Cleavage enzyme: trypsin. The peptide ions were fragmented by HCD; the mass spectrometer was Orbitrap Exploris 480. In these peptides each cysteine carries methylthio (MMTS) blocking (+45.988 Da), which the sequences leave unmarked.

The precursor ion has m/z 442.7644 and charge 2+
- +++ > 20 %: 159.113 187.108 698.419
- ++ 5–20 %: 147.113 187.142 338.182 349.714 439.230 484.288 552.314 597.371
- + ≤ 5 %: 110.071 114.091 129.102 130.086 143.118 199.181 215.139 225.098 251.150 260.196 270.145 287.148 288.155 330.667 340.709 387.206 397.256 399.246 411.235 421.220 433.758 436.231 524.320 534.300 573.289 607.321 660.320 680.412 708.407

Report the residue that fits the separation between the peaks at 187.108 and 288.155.
Delta = 101.047; match: threonine (T) (residue mass 101.048).

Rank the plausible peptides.
SVTLSHIK - 99%

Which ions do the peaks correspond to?
110.071: H immonium, 129.102: y1-18, 130.086: y1-17, 147.113: y1, 159.113: a2, 187.108: b2, 187.142: int(TL-28), 215.139: int(TL), 225.098: int(SH), 251.150: int(HI), 260.196: y2, 270.145: b3-18, 288.155: b3, 338.182: int(LSH), 340.709: y6-18(2+), 349.714: y6(2+), 397.256: y3, 399.246: y7(2+), 433.758: prec-18(2+), 439.230: int(TLSH), 484.288: y4, 597.371: y5, 607.321: b6-18, 680.412: y6-18, 698.419: y6